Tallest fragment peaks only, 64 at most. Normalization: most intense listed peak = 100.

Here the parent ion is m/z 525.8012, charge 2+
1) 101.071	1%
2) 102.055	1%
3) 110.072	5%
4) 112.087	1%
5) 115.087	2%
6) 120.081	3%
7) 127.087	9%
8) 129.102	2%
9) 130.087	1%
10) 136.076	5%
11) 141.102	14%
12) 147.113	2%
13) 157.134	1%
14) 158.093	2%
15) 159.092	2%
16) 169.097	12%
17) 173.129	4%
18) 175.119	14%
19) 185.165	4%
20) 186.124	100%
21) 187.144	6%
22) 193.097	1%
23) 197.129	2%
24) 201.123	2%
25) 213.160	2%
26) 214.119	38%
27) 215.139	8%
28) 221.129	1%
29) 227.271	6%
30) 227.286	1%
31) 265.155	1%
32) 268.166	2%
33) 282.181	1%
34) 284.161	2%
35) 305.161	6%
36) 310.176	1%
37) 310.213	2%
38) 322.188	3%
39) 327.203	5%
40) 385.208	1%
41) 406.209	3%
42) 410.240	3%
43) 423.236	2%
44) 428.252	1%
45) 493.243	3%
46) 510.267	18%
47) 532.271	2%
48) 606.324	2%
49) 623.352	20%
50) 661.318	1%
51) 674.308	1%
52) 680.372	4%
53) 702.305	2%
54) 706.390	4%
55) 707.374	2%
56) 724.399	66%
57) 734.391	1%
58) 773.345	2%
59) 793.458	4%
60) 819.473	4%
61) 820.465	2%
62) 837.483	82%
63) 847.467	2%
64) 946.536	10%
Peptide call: NVITLSTFR (99%)
Matched intensity: 80% | Bonds covered: 7 of 8 | Neutral mass: 1049.588 Da | Residues whose order the peaks leave open: N1-V2
Peak assignments:
1) 101.071	1% ?
2) 102.055	1% ?
3) 110.072	5% ?
4) 112.087	1% R-NH3 immonium
5) 115.087	2% ?
6) 120.081	3% F immonium
7) 127.087	9% ?
8) 129.102	2% ?
9) 130.087	1% ?
10) 136.076	5% ?
11) 141.102	14% ?
12) 147.113	2% ?
13) 157.134	1% ?
14) 158.093	2% y1-NH3
15) 159.092	2% ?
16) 169.097	12% ?
17) 173.129	4% int. LS-CO
18) 175.119	14% y1
19) 185.165	4% int. VI-CO
20) 186.124	100% a2
21) 187.144	6% int. IT-CO
22) 193.097	1% ?
23) 197.129	2% int. IT-H2O
24) 201.123	2% int. LS
25) 213.160	2% int. VI
26) 214.119	38% b2
27) 215.139	8% int. IT
28) 221.129	1% ?
29) 227.271	6% ?
30) 227.286	1% ?
31) 265.155	1% ?
32) 268.166	2% ?
33) 282.181	1% ?
34) 284.161	2% ?
35) 305.161	6% y2-NH3
36) 310.176	1% b3-NH3
37) 310.213	2% ?
38) 322.188	3% y2
39) 327.203	5% b3
40) 385.208	1% ?
41) 406.209	3% y3-NH3
42) 410.240	3% b4-H2O
43) 423.236	2% y3
44) 428.252	1% b4
45) 493.243	3% y4-NH3
46) 510.267	18% y4
47) 532.271	2% ?
48) 606.324	2% y5-NH3
49) 623.352	20% y5
50) 661.318	1% ?
51) 674.308	1% ?
52) 680.372	4% ?
53) 702.305	2% ?
54) 706.390	4% y6-H2O
55) 707.374	2% y6-NH3
56) 724.399	66% y6
57) 734.391	1% ?
58) 773.345	2% ?
59) 793.458	4% ?
60) 819.473	4% y7-H2O
61) 820.465	2% y7-NH3
62) 837.483	82% y7
63) 847.467	2% ?
64) 946.536	10% ?

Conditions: Proteins were subjected to digestion with trypsin. Fragmentation technique: HCD.